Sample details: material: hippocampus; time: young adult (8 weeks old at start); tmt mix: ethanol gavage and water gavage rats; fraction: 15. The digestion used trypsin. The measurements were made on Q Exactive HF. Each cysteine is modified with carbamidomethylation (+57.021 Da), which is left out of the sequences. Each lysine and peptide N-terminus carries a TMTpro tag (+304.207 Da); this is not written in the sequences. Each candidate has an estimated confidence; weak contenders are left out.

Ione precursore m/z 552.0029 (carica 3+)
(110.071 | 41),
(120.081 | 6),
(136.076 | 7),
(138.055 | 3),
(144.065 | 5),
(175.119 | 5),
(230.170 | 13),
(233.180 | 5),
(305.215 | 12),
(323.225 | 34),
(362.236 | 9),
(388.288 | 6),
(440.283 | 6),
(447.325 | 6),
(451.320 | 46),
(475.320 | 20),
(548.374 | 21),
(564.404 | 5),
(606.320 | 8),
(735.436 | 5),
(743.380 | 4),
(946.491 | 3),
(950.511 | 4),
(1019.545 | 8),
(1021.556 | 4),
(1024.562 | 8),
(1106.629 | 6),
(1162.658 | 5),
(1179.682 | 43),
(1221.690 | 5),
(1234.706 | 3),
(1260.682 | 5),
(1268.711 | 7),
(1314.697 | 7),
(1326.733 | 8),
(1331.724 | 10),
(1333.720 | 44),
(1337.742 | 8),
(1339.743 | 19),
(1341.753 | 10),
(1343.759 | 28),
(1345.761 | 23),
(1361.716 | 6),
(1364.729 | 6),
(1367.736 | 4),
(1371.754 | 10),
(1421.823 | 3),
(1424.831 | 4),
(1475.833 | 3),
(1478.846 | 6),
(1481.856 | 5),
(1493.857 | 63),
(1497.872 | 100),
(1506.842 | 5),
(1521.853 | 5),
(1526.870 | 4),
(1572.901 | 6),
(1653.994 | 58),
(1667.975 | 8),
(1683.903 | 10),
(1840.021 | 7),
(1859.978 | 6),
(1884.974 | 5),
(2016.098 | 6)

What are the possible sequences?
GIPYSQRPK [confident, 99%]

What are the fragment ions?
ion	m/z
Y immonium	136.076
intact tag	305.215
b1	362.236
a2	447.325
y1	451.320
b2	475.320
y2	548.374
b4	735.436
b7	1106.629
y7-NH3	1162.658
y7	1179.682
parent	1653.994

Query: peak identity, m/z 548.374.
For m/z 548.374, the assignment is y2: the last 2 residues (PK), charge 1+.

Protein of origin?
Plexin-A3 (Plxna3, D3ZPX4), residues 1518 to 1526.